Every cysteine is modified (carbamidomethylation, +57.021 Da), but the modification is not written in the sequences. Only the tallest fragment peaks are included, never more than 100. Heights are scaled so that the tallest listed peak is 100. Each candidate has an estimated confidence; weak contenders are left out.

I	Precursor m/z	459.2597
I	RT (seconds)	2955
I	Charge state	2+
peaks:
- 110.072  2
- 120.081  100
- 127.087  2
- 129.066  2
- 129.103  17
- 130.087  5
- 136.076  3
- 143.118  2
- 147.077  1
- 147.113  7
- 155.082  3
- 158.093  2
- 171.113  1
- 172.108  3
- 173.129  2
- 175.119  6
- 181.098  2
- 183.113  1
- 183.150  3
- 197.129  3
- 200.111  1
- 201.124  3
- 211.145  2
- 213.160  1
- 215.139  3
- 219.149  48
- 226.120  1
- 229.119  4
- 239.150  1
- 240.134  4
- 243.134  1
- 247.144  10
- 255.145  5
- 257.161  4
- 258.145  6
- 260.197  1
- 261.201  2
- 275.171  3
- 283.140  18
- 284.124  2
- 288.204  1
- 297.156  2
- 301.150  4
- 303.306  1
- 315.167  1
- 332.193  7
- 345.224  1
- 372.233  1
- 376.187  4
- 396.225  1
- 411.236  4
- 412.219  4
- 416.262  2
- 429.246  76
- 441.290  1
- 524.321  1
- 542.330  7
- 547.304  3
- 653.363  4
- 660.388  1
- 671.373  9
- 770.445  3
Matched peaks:
mz,ion
147.113,y1
275.171,y2
332.193,y3
429.246,y4
542.330,y5
671.373,y6
770.445,y7
247.144,b2
376.187,b3
129.103,y1-H2O
130.087,y1-NH3
257.161,y2-H2O
258.145,y2-NH3
315.167,y3-NH3
411.236,y4-H2O
412.219,y4-NH3
653.363,y6-H2O
219.149,a2
127.087,int PG-CO
155.082,int PG
183.150,int IP-CO
201.124,int VE-CO
211.145,int IP
215.139,int EI-CO
229.119,int VE
243.134,int EI
283.140,int PGQ
396.225,int IPGQ
120.081,imm. F
Ranking:
- FVEIPGQK (prob. 0.99)
Elemental formula: C43H68N10O12 | Calculated mass: 916.5018 Da | Cleavages seen: 7 of 7 | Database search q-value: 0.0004 | Organism: Mus musculus | Measured neutral mass: 916.505 Da

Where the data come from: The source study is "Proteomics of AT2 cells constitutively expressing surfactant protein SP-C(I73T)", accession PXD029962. The sample was prepared from Mus musculus. Sample conditions: strain: C57BL/6J; material: isolated lung alveolar type 2 cells; genotype: wild type (WT/CreERT). The proteins had been digested by trypsin. These are HCD spectra acquired on Q Exactive HF.